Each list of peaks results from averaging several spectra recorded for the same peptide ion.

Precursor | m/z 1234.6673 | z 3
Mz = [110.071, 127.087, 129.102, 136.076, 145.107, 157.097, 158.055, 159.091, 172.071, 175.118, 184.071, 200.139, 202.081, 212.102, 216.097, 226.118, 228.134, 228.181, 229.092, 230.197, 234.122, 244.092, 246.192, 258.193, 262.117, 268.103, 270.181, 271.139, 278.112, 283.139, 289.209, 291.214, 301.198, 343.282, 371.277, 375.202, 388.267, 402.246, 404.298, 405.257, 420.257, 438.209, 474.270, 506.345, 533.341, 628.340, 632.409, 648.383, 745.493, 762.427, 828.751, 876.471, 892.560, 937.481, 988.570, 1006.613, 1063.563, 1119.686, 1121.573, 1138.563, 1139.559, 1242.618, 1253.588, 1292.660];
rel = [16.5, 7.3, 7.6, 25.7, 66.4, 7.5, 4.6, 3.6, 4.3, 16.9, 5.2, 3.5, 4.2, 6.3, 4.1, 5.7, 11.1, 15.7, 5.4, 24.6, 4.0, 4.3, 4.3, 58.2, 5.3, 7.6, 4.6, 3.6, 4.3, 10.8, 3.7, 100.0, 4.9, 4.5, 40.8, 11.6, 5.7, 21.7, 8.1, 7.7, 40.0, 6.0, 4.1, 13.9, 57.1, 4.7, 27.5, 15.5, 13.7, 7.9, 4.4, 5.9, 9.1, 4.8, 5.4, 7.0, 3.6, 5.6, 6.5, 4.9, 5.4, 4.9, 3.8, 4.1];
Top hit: [iTRAQ4plex]-IIYNNNFDDVNK[iTRAQ4plex]K[iTRAQ4plex]DDENVLNFLVLEK[iTRAQ4plex] (99%)
Monoisotopic mass: 3700.9799 Da | Share of listed intensity explained: 75% | Taxon: Plasmodium falciparum | Residues the ladder does not order: Y3-N4, F7-D8, V10-D14, D15-N17, L19-N20
Ion assignments:
immonium Y	136.076
tag ion	145.107
int LN-CO	200.139
int EN-CO	216.097
int LN	228.134
int NN	229.092
a1	230.197
int NF-CO	234.122
int EN	244.092
b1	258.193
int NF	262.117
int YN	278.112
y1	291.214
a2	343.282
b2	371.277
int LNF	375.202
y2-H2O	402.246
y2	420.257
int VLNF	474.270
a3	506.345
y3	533.341
y4	632.409
b4	648.383
y5	745.493
b5	762.427
b6	876.471
y6	892.560
b14++	1063.563
y8	1119.686
b8	1138.563
b8 isotope	1139.559
b17++	1242.618
b9	1253.588

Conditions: The sample material stems from Plasmodium falciparum. Fragmented using HCD.